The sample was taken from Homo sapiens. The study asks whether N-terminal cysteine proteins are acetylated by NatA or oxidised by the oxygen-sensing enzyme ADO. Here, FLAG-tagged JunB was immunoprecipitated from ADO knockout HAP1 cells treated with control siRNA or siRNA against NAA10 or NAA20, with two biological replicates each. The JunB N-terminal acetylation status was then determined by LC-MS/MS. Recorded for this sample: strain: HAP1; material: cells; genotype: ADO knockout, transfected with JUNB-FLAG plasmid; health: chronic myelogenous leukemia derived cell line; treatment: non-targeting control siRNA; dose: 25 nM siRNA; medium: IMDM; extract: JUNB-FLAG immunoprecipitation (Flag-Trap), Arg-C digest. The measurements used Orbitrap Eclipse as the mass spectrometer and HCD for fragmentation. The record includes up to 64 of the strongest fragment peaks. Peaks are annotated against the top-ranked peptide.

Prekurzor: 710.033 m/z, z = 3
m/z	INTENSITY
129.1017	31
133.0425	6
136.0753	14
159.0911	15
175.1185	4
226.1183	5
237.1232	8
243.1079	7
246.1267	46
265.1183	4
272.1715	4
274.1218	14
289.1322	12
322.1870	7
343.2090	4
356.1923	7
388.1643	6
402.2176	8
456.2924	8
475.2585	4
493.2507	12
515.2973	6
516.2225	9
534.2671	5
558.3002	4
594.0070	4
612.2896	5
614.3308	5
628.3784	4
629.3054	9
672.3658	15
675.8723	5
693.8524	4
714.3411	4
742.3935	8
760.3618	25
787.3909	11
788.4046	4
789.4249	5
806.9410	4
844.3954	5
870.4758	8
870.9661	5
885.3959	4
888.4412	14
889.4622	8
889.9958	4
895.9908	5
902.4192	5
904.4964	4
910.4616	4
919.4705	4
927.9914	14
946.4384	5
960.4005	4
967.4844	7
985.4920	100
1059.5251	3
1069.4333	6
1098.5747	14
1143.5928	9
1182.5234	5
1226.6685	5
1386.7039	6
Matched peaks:
y1	175.1185
y2	272.1715
y3	343.2090
y4	456.2924
y6	672.3658
y7	787.3909
y8	888.4412
y9	985.4920
y9^2	493.2507
y10	1098.5747
y11	1226.6685
y12	1386.7039
y12^2	693.8524
y14^2	806.9410
y15^2	870.9661
y16^2	927.9914
b2	274.1218
b3	388.1643
b4	516.2225
b5	629.3054
b6	742.3935
b7	902.4192
b9	1143.5928
y9-H2O	967.4844
y16-NH3^2	919.4705
b7-NH3	885.3959
a1	133.0425
a2	246.1267
internal NQ	243.1079
internal C[+57.0215]K	289.1322
internal INQ	356.1923
internal LC[+57.0215]K	402.2176
internal LLC[+57.0215]K	515.2973
Leading candidate: C[+57.0215]INQLLC[+57.0215]KLPTDSELAPR
Match probability: 0.99
Modified residues: carbamidomethylation on C1 and carbamidomethylation on C7
Chemical formula: C90H154N26O29S2
Backbone bonds with an ion: 15 of 17
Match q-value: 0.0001
Protein: Selenoprotein P (SELENOP, P49908)
Precursor neutral mass: 2127.077 Da
Residues whose order the peaks leave open: C1-I2, S13-E14